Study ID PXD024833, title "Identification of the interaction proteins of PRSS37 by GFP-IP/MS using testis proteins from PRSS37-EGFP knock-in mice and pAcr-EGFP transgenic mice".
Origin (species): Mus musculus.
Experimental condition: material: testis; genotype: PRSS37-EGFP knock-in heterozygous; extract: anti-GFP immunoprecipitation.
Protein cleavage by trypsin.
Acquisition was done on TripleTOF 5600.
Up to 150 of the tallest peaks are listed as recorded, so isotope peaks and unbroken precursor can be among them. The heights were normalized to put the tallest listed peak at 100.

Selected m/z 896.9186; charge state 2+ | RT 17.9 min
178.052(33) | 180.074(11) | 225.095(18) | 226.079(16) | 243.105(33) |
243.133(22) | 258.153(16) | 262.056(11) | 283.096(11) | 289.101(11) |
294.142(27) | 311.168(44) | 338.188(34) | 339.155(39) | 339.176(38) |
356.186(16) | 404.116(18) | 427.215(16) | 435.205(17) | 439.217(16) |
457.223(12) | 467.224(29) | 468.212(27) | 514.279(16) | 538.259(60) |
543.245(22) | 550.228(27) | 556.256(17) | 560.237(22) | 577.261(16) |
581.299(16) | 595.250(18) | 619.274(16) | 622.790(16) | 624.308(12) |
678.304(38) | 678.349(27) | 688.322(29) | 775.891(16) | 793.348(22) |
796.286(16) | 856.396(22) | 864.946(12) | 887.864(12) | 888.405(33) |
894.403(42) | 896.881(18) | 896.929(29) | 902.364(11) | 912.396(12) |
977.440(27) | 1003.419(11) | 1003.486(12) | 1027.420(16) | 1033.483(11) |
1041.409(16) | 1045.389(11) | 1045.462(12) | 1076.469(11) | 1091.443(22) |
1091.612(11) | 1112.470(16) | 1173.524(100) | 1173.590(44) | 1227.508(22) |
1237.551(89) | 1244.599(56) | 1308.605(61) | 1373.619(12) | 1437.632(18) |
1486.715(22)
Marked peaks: 1237.55 y10, 1308.61 y11, 538.26 b5-H2O, 894.40 y7, 338.19 b3-H2O, 243.11 b2, 888.41 precursor-NH3²⁺, 467.22 b4-H2O, 550.23 y4, 468.21 b4-NH3, 977.44 y8-CH4SO, 560.24 PVM[+15.9949]TD internal, 793.35 y6, 1486.72 y13-CH4SO, 1437.63 y12, 225.10 b2-H2O, 435.21 y3, 226.08 b2-NH3, 356.19 b3, 619.27 y10²⁺
Peptide: QNLEAPVM[+15.9949]TDKDC[+57.0215]QK
Conf.: 0.99
Runners-up: nothing close
PTMs: oxidation on M8 and carbamidomethylation on C13; Formula: C72H121N21O28S2; Theoretical neutral mass: 1791.8131 Da; Error: +5.3 ppm; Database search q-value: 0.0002; Protein match: Probable inactive serine protease 37 (Prss37, Q9DAA4); Position in protein: 151-165; Observed mass: 1791.823 Da